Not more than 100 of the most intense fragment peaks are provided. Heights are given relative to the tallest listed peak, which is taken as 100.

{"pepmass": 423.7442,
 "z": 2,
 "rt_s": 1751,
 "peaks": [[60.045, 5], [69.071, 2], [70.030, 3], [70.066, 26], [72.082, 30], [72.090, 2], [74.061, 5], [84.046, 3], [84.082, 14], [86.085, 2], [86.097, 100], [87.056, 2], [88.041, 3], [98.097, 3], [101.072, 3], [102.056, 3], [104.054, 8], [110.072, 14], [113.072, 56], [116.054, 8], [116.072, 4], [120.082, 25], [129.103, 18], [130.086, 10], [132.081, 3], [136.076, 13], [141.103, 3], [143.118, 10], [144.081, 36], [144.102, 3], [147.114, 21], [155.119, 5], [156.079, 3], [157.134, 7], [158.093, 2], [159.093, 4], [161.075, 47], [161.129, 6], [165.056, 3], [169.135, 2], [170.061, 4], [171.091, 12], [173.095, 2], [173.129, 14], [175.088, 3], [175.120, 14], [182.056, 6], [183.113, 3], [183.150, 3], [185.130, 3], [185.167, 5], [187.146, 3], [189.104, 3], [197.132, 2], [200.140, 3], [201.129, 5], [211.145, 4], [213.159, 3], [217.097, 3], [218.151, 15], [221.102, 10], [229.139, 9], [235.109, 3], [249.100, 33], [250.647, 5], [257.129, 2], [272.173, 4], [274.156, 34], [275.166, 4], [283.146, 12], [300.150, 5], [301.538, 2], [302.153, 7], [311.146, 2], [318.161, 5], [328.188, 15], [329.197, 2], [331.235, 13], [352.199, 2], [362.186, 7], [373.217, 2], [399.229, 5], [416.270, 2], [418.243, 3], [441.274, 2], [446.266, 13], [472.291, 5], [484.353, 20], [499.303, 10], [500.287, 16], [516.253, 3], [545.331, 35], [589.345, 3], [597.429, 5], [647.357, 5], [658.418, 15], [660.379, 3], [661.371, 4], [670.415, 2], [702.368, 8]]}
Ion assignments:
- 147.11: y1+
- 218.15: y2+
- 331.24: y3+
- 446.27: y4+
- 545.33: y5+
- 658.42: y6+
- 302.15: b2+
- 516.25: b4+
- 129.10: y1-H2O+
- 130.09: y1-NH3+
- 200.14: y2-H2O+
- 161.08: a1+
- 274.16: a2+
- 328.19: int(LVD)
- 441.27: int(LVDL)
- 72.08: Imm-V
- 84.08: Imm-K-NH3
- 86.10: Imm-L/I
- 88.04: Imm-D
- 104.05: Imm-M
Rank 1: [Carbamidomethyl]-MLVDLAK
Posterior probability: 0.85
Not ruled out: none
Mods: carbamidomethylation on the N-terminus
Molecular formula: C37H67N9O11S
Calculated monoisotopic mass: 845.4681 Da
Intensity explained: 42%
Bond coverage: 6 of 6
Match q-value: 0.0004
Protein's organism: Homo sapiens
Precursor neutral mass: 845.474 Da
Order taken from the database: none

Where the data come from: The sample material stems from Homo sapiens. Sample details: material: kidney biopsy, formalin-fixed paraffin-embedded; clinical group: focal segmental glomerulosclerosis (children). Peptides were produced with trypsin as the protease. Instrument used: Q Exactive HF. Fragmentation used: HCD.